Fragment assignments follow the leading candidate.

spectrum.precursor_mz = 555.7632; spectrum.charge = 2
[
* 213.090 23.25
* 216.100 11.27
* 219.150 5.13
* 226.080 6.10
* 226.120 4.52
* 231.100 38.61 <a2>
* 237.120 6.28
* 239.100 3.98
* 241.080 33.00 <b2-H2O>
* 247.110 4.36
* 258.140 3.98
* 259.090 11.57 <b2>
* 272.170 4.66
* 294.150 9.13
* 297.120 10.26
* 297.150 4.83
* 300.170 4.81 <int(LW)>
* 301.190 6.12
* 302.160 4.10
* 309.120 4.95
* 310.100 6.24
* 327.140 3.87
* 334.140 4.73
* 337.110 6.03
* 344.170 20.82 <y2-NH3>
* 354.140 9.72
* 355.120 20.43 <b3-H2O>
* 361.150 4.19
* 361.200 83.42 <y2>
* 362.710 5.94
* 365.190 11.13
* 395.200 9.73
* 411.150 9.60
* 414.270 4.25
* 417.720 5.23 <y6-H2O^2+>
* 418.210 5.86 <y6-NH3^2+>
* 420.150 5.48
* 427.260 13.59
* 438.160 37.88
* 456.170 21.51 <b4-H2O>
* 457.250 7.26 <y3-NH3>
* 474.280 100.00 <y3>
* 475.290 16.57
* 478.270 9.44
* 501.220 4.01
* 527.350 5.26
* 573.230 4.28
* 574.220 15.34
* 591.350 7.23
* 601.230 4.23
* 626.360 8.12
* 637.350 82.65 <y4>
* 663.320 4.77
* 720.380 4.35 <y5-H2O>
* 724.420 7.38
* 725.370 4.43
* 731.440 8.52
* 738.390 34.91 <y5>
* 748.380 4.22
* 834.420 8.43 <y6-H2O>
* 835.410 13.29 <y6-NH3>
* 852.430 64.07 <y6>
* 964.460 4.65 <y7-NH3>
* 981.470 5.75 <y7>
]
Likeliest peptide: EENTYLWR [99%]
Chemical formula: C50H71N13O16 | Calculated mass: 1109.5142 Da | Mass error: -2.1 ppm | Share of listed intensity explained: 62% | Protein: Solute carrier family 25 member 3 (Slc25a3, P16036) | Residues: 148-155 | Organism: Rattus norvegicus | Neutral mass: 1109.512 Da | Cleavage: one end was not made by the enzyme

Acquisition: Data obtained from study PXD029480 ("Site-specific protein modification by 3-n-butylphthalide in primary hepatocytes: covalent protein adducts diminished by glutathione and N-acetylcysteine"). Organism of origin: Rattus norvegicus. The sample was digested using trypsin. Spectra were acquired on Q Exactive HF-X.